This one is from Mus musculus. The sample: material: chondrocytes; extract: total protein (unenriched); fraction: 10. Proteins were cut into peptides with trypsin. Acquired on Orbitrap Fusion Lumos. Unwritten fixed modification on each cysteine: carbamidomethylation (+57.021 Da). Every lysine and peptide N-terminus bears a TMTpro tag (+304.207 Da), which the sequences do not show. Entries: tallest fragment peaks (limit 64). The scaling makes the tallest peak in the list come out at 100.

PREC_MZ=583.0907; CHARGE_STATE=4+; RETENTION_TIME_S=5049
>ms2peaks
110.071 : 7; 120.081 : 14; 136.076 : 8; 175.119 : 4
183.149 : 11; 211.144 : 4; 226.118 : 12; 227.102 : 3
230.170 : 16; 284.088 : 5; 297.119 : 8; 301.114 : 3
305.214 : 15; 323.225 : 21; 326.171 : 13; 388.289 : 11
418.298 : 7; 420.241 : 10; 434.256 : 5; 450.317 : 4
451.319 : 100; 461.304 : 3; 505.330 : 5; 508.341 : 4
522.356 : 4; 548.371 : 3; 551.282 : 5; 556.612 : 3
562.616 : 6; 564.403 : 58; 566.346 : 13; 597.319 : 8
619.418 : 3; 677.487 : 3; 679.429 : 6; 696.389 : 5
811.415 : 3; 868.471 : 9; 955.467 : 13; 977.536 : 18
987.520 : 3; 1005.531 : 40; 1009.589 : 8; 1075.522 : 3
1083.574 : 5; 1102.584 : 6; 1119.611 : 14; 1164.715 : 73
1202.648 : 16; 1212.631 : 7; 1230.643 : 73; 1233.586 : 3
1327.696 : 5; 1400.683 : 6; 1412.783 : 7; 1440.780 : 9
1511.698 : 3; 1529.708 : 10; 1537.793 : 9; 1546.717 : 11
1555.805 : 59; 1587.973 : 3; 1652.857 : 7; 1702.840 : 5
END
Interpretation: FTISDHPQPIDPLLK (confident, 99%)
Mods: only the fixed ones
Monoisotopic mass: 2328.3339 Da
Error: -0.1 ppm
Bonds covered: 10 of 14
From protein: Cullin-associated NEDD8-dissociated protein 1 (Cand1, Q6ZQ38)
Position in protein: 991-1005
Order not shown by the fragments: F1-D5
Fragment ions: 451.319 is y1+ | 1230.643 is b8+ | 1555.805 is b11+ | 564.403 is y2+ | 1005.531 is b6+ | 977.536 is a6+ | 1202.648 is a8+ | 305.214 is cleaved tag | 120.081 is F immonium | 326.171 is int. PID | 226.118 is int. PQ | 183.149 is int. PI-CO | 1537.793 is b11-H2O+ | 868.471 is b5+ | 1440.780 is b10+ | 1412.783 is a10+ | 1652.857 is b12+ | 110.071 is H immonium | 1212.631 is b8-H2O+ | 1102.584 is b7+ | 551.282 is int. PQPID | 1327.696 is b9+ | 211.144 is int. PI | 987.520 is b6-H2O+ | 677.487 is y3+